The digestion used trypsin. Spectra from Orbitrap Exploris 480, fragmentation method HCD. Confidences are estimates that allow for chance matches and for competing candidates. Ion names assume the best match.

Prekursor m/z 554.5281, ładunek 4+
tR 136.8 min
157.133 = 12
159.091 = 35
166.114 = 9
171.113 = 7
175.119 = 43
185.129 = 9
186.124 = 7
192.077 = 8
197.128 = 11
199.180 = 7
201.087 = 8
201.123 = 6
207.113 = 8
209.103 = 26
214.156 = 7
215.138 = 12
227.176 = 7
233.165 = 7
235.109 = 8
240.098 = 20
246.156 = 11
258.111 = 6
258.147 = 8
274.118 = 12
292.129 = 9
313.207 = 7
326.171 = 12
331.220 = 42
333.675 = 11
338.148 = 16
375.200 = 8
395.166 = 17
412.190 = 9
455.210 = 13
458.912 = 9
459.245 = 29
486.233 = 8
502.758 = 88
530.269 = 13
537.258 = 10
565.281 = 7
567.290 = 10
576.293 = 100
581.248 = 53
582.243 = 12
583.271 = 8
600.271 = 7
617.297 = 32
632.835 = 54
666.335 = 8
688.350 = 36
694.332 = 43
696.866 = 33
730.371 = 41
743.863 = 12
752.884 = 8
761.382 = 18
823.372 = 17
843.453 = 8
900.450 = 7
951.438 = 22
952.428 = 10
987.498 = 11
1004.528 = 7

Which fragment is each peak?
ion	m/z
int. LA-CO	157.133
immonium W	159.091
y2^2	166.114
int. GL	171.113
y1	175.119
int. LA	185.129
int. AE	201.087
int. FS-CO	207.113
b2	209.103
int. FS	235.109
int. SGL	258.147
int. FSG-H2O	274.118
int. FSG	292.129
y2-H2O	313.207
y2	331.220
b3	338.148
b4	395.166
b7^2	412.190
y8^2	459.245
int. EGWI	486.233
y9^2	502.758
y4-NH3	530.269
y10-H2O^2	567.290
y10^2	576.293
b5	581.248
y11^2	632.835
a6	666.335
y12-NH3^2	688.350
b6	694.332
y12^2	696.866
y13^2	761.382
b7	823.372
y8-NH3	900.450
b8	951.438

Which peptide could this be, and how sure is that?
AHEGWIEQLFSGLAETDRR
Confidence in the match: firm
Next best: nothing close

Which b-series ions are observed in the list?
b2, b3, b4, b5, b6, b7 and b8.

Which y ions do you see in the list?
y1, y2, y8, y9, y10, y11, y12 and y13.

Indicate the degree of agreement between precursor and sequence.
Calculated m/z: 554.5277; error: +0.7 ppm.